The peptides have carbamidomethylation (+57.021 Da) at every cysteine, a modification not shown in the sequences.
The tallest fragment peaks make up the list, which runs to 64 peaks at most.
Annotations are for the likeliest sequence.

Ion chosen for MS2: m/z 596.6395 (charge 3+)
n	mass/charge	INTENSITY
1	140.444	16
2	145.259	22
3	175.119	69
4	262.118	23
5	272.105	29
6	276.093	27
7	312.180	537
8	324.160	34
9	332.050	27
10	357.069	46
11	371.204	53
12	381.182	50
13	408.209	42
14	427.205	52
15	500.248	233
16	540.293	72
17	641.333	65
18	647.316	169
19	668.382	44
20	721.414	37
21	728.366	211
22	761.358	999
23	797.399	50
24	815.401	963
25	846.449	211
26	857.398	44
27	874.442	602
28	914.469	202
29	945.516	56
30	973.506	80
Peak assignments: 761.36 (b_6+) | 815.40 (y_7+) | 874.44 (b_7+) | 312.18 (y_2+) | 500.25 (b_4+) | 728.37 (y_6+) | 846.45 (a_7+) | 914.47 (y_8+) | 647.32 (b_5+) | 973.51 (b_8+) | 540.29 (y_4+) | 175.12 (y_1+) | 641.33 (y_5+) | 945.52 (a_8+) | 371.20 (b_3+) | 427.21 (y_3+) | 381.18 (b_6++) | 797.40 (y_7-H2O+) | 408.21 (y_7++) | 324.16 (b_5++) | 262.12 (int FN)
ID: RVDEFNLVSSTIDHR
Reliability: almost certain, 99%
Not ruled out: none
Mods: none | Chemical formula: C76H122N24O26 | Monoisotopic mass: 1786.8962 Da | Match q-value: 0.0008 | From protein: Isoform 1 of SNF1-related protein kinase catalytic subunit alpha KIN10 (KIN10, Q38997-1) | Residues: 4-18 | Neutral mass: 1786.897 Da | Stretches of unproven order: R1-D3

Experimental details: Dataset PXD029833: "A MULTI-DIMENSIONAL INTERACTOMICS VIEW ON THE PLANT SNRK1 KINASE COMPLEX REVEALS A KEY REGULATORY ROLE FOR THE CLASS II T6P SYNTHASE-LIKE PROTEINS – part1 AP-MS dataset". The analysed material came from Arabidopsis thaliana. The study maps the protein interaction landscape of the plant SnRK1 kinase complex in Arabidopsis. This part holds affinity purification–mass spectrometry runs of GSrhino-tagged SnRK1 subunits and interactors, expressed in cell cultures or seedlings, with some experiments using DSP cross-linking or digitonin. Digestion: trypsin.